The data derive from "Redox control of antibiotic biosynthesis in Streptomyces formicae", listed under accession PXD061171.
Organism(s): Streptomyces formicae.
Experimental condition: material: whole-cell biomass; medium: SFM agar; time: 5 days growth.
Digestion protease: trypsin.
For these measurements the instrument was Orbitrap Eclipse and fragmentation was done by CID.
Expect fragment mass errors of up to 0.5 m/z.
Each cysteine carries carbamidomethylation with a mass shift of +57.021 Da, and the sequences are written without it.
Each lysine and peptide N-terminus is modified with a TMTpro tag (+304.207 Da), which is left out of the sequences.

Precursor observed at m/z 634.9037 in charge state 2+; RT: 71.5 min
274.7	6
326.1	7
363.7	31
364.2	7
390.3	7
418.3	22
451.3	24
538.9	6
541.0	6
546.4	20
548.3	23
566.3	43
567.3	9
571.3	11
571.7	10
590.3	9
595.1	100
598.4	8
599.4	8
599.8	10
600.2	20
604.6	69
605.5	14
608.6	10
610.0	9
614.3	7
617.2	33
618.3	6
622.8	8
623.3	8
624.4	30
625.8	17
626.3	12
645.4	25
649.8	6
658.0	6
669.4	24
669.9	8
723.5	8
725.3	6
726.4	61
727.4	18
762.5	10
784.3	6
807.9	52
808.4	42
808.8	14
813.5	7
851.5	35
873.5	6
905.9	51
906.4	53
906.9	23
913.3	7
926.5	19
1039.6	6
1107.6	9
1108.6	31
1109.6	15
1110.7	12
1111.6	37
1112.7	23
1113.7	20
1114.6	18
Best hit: IQVPALPAR
Conf.: strong
Mods: only the fixed ones
Precursor error: -0.7 ppm
Share of listed intensity explained: 16%
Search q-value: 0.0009
Precursor neutral mass: 1267.793 Da
Fragment matches:
274.7	6 <?>
326.1	7 <y3-NH3>
363.7	31 <?>
364.2	7 <?>
390.3	7 <a1>
418.3	22 <b1>
451.3	24 <?>
538.9	6 <?>
541.0	6 <?>
546.4	20 <b2>
548.3	23 <?>
566.3	43 <?>
567.3	9 <?>
571.3	11 <?>
571.7	10 <?>
590.3	9 <?>
595.1	100 <?>
598.4	8 <?>
599.4	8 <?>
599.8	10 <?>
600.2	20 <?>
604.6	69 <?>
605.5	14 <?>
608.6	10 <?>
610.0	9 <?>
614.3	7 <?>
617.2	33 <?>
618.3	6 <?>
622.8	8 <?>
623.3	8 <?>
624.4	30 <y6>
625.8	17 <parent-H2O++>
626.3	12 <?>
645.4	25 <b3>
649.8	6 <?>
658.0	6 <?>
669.4	24 <?>
669.9	8 <?>
723.5	8 <y7>
725.3	6 <b4-NH3>
726.4	61 <?>
727.4	18 <?>
762.5	10 <?>
784.3	6 <?>
807.9	52 <?>
808.4	42 <?>
808.8	14 <?>
813.5	7 <b5>
851.5	35 <y8>
873.5	6 <?>
905.9	51 <?>
906.4	53 <?>
906.9	23 <?>
913.3	7 <?>
926.5	19 <b6>
1039.6	6 <?>
1107.6	9 <?>
1108.6	31 <?>
1109.6	15 <?>
1110.7	12 <?>
1111.6	37 <?>
1112.7	23 <?>
1113.7	20 <?>
1114.6	18 <?>